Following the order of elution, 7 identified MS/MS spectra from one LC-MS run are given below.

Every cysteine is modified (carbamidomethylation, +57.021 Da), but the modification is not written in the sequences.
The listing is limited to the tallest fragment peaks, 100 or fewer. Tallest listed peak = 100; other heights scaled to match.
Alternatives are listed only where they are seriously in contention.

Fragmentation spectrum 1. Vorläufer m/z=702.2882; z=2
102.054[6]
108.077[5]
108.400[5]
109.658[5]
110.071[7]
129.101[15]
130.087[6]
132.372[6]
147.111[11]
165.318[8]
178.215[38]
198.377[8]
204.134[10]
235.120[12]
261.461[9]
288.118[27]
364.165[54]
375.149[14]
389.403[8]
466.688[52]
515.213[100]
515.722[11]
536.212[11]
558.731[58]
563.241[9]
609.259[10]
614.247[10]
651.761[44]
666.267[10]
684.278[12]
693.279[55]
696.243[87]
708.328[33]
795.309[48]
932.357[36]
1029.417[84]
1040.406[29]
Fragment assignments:
| m/z | ion |
|---|---|
| 515.213 | y9++ |
| 696.243 | y6 |
| 1029.417 | y9 |
| 558.731 | y10++ |
| 693.279 | precursor-H2O++ |
| 364.165 | y3 |
| 466.688 | y8++ |
| 795.309 | y7 |
| 651.761 | y12++ |
| 932.357 | y8 |
| 708.328 | b7 |
| 1040.406 | b10 |
| 288.118 | b3 |
| 129.101 | y1-H2O |
| 375.149 | b4 |
| 235.120 | internal PH |
| 515.722 | y9++ isotope |
| 147.111 | y1 |
| 536.212 | y5 |
| 666.267 | internal PHVCGD |
| 204.134 | y2 |
| 609.259 | b6 |
| 614.247 | y11-H2O++ |
| 110.071 | imm(H) |
| 102.054 | imm(E) |
| 130.087 | y1-NH3 |
First choice: TGESPHVCGDCGK [firm, 99%]
PTMs: only the fixed ones
Order not fixed by the main ion series: G2-E3, G9-D10

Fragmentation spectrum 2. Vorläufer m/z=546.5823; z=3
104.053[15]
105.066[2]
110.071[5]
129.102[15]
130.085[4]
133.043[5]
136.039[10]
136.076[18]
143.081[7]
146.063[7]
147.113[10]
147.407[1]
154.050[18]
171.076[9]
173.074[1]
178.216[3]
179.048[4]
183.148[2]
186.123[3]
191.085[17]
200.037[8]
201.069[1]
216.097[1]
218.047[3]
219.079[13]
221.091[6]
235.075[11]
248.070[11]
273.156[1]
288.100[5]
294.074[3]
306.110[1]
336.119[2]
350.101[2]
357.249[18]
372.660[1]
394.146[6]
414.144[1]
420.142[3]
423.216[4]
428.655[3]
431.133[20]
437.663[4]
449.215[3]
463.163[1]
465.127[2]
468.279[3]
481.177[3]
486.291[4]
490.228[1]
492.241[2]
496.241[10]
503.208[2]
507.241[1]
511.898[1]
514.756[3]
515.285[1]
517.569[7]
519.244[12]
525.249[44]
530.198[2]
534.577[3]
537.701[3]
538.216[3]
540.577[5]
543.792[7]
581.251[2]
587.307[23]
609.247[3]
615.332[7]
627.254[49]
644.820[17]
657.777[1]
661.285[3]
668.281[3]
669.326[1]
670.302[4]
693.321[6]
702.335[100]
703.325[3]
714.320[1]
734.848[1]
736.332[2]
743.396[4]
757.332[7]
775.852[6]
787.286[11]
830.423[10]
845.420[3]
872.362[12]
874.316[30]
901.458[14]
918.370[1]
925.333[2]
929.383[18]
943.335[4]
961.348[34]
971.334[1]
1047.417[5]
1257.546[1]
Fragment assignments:
| m/z | ion |
|---|---|
| 702.335 | y13++ |
| 525.249 | precursor-CH4SO+++ |
| 587.307 | y11++ |
| 357.249 | y3 |
| 644.820 | y12++ |
| 104.053 | imm(M) |
| 129.102 | y1-H2O |
| 901.458 | y8 |
| 235.075 | b2 |
| 147.113 | y1 |
| 830.423 | y7 |
| 171.076 | b2-CH4SO |
| 517.569 | y14+++ |
| 543.792 | y10++ |
| 615.332 | y5 |
| 775.852 | y14++ |
| 540.577 | precursor-H2O+++ |
| 486.291 | y4 |
| 743.396 | y6 |
| 130.085 | y1-NH3 |
| 468.279 | y4-H2O |
| 350.101 | b3 |
| 465.127 | b4 |
| 515.285 | y9++ |
| 273.156 | internal SGK |
First choice: SM[Oxidation]DDSGKASQEEPLK [firm, 99%]
PTMs: oxidation on M2
Order not fixed by the main ion series: P13-L14

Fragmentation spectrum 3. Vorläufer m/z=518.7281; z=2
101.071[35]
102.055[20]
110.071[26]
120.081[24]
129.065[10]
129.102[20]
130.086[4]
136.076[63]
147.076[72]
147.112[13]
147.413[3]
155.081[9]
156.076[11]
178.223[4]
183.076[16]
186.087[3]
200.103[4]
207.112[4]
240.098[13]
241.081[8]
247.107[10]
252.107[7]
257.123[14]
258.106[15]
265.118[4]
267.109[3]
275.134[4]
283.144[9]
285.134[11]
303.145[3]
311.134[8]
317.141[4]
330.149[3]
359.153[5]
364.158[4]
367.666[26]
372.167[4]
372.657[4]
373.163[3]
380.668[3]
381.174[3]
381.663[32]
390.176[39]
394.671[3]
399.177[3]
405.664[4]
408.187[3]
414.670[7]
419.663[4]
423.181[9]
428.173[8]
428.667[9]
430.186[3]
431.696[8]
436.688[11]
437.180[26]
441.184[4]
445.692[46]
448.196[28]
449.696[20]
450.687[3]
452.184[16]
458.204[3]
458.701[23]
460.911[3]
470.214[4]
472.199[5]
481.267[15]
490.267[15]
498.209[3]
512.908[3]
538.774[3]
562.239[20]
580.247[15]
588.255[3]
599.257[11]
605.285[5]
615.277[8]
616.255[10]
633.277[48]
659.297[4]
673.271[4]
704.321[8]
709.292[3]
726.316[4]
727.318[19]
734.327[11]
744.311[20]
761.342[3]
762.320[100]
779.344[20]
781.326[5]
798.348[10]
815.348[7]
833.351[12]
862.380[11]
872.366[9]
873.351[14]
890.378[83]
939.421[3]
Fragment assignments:
| m/z | ion |
|---|---|
| 762.320 | b6 |
| 890.378 | b7 |
| 147.076 | y2 |
| 136.076 | imm(Y) |
| 633.277 | b5 |
| 445.692 | b7++ |
| 101.071 | imm(Q) |
| 381.663 | b6++ |
| 448.196 | b3 |
| 110.071 | imm(H) |
| 120.081 | imm(F) |
| 562.239 | b4 |
| 744.311 | b6-H2O |
| 102.055 | imm(E) |
| 452.184 | internal HNAE |
| 258.106 | y3-NH3 |
| 257.123 | y3-H2O |
| 436.688 | b7-H2O++ |
| 285.134 | internal FH |
| 734.327 | a6 |
| 862.380 | a7 |
| 129.065 | y2-H2O |
| 616.255 | b5-NH3 |
| 283.144 | a2 |
| 872.366 | b7-H2O |
| 311.134 | b2 |
| 252.107 | internal HN |
| 472.199 | b8-H2O++ |
| 605.285 | a5 |
| 372.657 | b6-H2O++ |
| 470.214 | internal FHNA |
| 726.316 | y7 |
| 200.103 | internal QA |
| 317.141 | b5++ |
| 275.134 | y3 |
| 399.177 | internal FHN |
| 373.163 | b6-H2O++ isotope |
| 186.087 | internal NA |
| 430.186 | b3-H2O |
| 709.292 | y7-NH3 |
First choice: YFHNAEQAG [firm, 99%]
PTMs: none
Order not fixed by the main ion series: Y1-F2, A8-G9

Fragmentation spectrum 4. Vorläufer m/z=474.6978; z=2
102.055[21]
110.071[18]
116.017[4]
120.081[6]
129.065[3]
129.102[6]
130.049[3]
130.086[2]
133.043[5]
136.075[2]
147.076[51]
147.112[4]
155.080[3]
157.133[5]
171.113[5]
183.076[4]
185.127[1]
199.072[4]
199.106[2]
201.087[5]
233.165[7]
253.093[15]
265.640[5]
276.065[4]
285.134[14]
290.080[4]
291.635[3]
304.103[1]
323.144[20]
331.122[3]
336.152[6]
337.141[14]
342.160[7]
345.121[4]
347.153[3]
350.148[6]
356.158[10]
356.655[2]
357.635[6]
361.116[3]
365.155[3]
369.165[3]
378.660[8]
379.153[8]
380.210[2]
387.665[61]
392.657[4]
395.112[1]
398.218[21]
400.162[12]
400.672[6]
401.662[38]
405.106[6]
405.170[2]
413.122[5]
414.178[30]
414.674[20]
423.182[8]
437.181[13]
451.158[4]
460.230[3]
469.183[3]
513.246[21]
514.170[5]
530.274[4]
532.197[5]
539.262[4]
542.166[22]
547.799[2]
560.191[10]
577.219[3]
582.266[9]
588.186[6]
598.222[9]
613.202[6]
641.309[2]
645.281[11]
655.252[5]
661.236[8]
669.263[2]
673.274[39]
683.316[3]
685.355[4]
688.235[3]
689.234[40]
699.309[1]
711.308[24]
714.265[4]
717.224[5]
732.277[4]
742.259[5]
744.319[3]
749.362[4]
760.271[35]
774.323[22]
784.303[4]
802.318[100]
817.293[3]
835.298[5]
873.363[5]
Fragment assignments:
| m/z | ion |
|---|---|
| 802.318 | b6 |
| 147.076 | y2 |
| 673.274 | b5 |
| 401.662 | b6++ |
| 542.166 | internal HDCE |
| 774.323 | a6 |
| 398.218 | b3 |
| 102.055 | imm(E) |
| 513.246 | b4 |
| 110.071 | imm(H) |
| 337.141 | b5++ |
| 437.181 | b7++ |
| 400.162 | internal FHD |
| 645.281 | a5 |
| 560.191 | internal FHDC |
| 233.165 | a2 |
| 120.081 | imm(F) |
| 405.106 | internal DCE |
| 835.298 | y7 |
| 413.122 | internal HDC |
| 133.043 | imm(C(cam)) |
| 392.657 | b6-H2O++ |
| 784.303 | b6-H2O |
| 688.235 | y6 |
| 361.116 | internal CEA |
| 817.293 | y7-H2O |
| 129.065 | y2-H2O |
| 380.210 | b3-H2O |
First choice: IFHDCEAG [firm, 99%]
PTMs: only the fixed ones
Order not fixed by the main ion series: none

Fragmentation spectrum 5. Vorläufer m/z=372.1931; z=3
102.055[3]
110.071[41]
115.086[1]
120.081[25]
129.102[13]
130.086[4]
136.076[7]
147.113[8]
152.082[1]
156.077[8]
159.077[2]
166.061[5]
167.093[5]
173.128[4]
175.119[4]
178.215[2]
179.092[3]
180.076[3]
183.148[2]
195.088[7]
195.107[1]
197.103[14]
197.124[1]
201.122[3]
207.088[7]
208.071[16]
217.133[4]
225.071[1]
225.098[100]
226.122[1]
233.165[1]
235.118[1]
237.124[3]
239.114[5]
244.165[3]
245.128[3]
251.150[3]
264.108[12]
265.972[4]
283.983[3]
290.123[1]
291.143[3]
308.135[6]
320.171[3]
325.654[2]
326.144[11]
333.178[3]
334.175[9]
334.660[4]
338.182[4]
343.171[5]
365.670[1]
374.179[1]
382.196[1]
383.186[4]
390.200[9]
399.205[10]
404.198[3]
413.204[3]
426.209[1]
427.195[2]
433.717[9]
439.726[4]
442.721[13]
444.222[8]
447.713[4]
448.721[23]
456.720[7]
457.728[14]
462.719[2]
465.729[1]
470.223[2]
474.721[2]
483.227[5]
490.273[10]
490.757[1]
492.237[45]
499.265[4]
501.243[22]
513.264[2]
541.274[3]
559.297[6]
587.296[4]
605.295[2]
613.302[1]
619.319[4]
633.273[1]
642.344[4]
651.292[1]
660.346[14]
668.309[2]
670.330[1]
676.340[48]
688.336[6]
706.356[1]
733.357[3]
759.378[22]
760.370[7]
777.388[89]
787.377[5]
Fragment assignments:
| m/z | ion |
|---|---|
| 225.098 | internal SH |
| 777.388 | y7 |
| 676.340 | y6 |
| 492.237 | y9-H2O++ |
| 110.071 | imm(H) |
| 120.081 | imm(F) |
| 448.721 | y8-H2O++ |
| 759.378 | y7-H2O |
| 501.243 | y9++ |
| 197.103 | internal SH-CO |
| 457.728 | y8++ |
| 326.144 | internal SHT |
| 490.273 | y4 |
| 334.175 | y3 |
| 444.222 | internal TGER |
| 760.370 | y7-NH3 |
| 207.088 | internal SH-H2O |
| 308.135 | internal SHT-H2O |
| 343.171 | internal GER |
| 239.114 | internal HT |
| 338.182 | b3 |
| 619.319 | y5 |
| 439.726 | b8++ |
| 217.133 | internal PF-CO |
| 173.128 | a2 |
| 320.171 | b3-H2O |
| 102.055 | imm(E) |
| 237.124 | y2 |
| 245.128 | internal PF |
| 201.122 | b2 |
| 513.264 | b9++ |
| 159.077 | internal TG |
| 382.196 | b7-H2O++ |
First choice: LSHTGERPFA [firm, 99%]
PTMs: none
Order not fixed by the main ion series: none

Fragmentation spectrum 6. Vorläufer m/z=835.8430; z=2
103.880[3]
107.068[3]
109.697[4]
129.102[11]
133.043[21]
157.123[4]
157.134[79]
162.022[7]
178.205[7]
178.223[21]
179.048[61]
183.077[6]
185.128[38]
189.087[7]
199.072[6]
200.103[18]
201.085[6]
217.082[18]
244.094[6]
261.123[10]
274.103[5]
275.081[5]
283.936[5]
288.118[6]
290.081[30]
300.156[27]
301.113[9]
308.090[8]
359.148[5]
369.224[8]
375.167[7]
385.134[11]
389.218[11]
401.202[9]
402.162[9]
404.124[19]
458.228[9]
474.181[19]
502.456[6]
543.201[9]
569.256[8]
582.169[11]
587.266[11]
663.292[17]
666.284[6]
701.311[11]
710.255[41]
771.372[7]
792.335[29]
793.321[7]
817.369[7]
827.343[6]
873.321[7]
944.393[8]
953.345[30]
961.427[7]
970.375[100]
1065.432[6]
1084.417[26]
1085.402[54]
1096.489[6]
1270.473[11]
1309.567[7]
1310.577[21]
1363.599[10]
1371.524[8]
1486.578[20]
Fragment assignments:
| m/z | ion |
|---|---|
| 970.375 | y7 |
| 157.134 | a2 |
| 179.048 | y1 |
| 710.255 | y5 |
| 185.128 | b2 |
| 953.345 | y7-NH3 |
| 290.081 | y2-H2O |
| 792.335 | internal PYKCNE |
| 300.156 | b3 |
| 1084.417 | y8 |
| 133.043 | imm(C(cam)) |
| 404.124 | y3-H2O |
| 217.082 | internal DT |
| 663.292 | internal PYKCN |
| 389.218 | internal PYK |
| 701.311 | b7 |
| 587.266 | b6 |
| 1270.473 | y10 |
| 582.169 | y4 |
| 261.123 | internal PY |
| 1363.599 | b12 |
| 301.113 | internal GEN |
| 402.162 | internal TGEN |
| 458.228 | b5 |
| 401.202 | b4 |
| 308.090 | y2 |
| 569.256 | b6-H2O |
| 1371.524 | y11 |
| 944.393 | b9-NH3 |
| 189.087 | internal DT-CO |
| 375.167 | internal NPY |
| 961.427 | b9 |
| 873.321 | y6 |
| 199.072 | internal DT-H2O |
| 288.118 | internal TGE |
| 244.094 | internal EN |
| 275.081 | internal CN |
| 274.103 | internal DTG |
First choice: AIDTGENPYKCNEC [firm, 99%]
PTMs: only the fixed ones
Order not fixed by the main ion series: A1-I2, C11-N12

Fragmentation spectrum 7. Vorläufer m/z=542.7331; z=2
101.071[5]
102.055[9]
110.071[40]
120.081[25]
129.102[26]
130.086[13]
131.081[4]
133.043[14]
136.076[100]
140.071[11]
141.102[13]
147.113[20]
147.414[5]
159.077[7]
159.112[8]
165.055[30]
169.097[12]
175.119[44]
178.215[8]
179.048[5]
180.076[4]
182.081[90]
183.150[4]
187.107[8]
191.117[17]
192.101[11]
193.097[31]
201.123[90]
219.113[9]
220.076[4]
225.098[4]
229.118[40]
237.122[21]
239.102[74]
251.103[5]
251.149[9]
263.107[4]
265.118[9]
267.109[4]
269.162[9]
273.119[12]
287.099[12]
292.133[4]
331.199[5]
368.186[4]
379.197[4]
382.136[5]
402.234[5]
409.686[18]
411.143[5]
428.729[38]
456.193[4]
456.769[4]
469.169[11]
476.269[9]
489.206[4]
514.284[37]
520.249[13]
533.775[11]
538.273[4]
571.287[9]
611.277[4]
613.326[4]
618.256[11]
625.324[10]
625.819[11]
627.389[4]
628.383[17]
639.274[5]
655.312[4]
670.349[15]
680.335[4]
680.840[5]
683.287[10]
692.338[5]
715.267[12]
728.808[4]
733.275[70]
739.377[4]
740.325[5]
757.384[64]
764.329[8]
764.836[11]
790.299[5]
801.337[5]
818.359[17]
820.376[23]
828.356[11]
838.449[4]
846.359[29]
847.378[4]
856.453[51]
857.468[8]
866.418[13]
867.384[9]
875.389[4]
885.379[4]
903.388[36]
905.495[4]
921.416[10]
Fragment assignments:
| m/z | ion |
|---|---|
| 136.076 | imm(Y) |
| 182.081 | y1 |
| 239.102 | y2 |
| 733.275 | b6 |
| 110.071 | imm(H) |
| 903.388 | b8 |
| 846.359 | b7 |
| 237.122 | a2 |
| 818.359 | a7 |
| 715.267 | b6-H2O |
| 469.169 | internal SHED |
| 618.256 | b5 |
| 828.356 | b7-H2O |
| 921.416 | y8 |
| 265.118 | b2 |
| 102.055 | imm(E) |
| 382.136 | internal HED |
| 489.206 | b4 |
| 875.389 | a8 |
| 885.379 | b8-H2O |
First choice: YTSHEDIGY [firm, 99%]
PTMs: none
Order not fixed by the main ion series: S3-H4

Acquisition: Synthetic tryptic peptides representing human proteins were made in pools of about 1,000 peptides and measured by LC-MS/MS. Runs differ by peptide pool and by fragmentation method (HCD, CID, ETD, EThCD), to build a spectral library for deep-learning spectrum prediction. Experimental condition: run type: standard; material: synthetic tryptic peptide pool. Data were collected with HCD fragmentation on Orbitrap Fusion ETD. The peptides are synthetic standards.